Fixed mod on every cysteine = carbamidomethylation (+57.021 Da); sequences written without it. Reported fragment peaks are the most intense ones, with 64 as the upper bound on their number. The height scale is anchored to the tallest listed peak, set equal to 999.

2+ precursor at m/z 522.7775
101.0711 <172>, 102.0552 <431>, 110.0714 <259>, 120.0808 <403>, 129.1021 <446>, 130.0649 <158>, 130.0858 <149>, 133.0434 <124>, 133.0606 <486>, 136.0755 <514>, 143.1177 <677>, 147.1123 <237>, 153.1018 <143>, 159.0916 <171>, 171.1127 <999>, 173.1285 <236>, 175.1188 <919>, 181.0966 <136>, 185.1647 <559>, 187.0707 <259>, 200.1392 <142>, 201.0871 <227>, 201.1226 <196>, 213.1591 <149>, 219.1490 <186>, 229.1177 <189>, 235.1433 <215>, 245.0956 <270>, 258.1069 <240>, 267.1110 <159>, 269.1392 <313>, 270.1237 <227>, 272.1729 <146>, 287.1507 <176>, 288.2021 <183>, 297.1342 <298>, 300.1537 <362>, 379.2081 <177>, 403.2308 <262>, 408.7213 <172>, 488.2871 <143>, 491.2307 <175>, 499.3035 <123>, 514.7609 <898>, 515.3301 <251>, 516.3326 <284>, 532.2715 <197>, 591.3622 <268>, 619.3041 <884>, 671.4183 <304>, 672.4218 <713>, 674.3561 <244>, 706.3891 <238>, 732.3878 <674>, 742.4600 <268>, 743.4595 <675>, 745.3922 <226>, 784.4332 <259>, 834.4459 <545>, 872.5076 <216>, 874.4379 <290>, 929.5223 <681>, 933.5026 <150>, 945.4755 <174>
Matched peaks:
m/z 102.06: immonium E
m/z 143.12: a_2
m/z 153.10: b_2-H2O
m/z 159.09: immonium W
m/z 171.11: b_2
m/z 175.12: y_1
m/z 288.20: y_2
m/z 300.15: b_3
m/z 488.29: y_4
m/z 674.36: y_5
m/z 745.39: y_6
m/z 874.44: y_7
m/z 945.48: y_8
Peptide matches:
1) VAEAWEALR - 99%
Calculated mass: 1043.5400 Da
Share of listed intensity explained: 24%
Bonds covered: 7 of 8
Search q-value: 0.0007
Specificity: one end was not made by the enzyme
Order taken from the database: E6-A7

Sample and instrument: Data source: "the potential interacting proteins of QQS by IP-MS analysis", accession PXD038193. The sample analysed here came from Arabidopsis thaliana. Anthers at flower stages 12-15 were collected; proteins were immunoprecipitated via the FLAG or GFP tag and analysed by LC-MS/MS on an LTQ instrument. Conditions of this sample: material: anthers; time: flower stage 12-15; genotype: QQS overexpression (35S:QQS-Flag); extract: anti-FLAG immunoprecipitation. The peptides come from proteins digested with trypsin. Instrument = LTQ; fragmentation = HCD.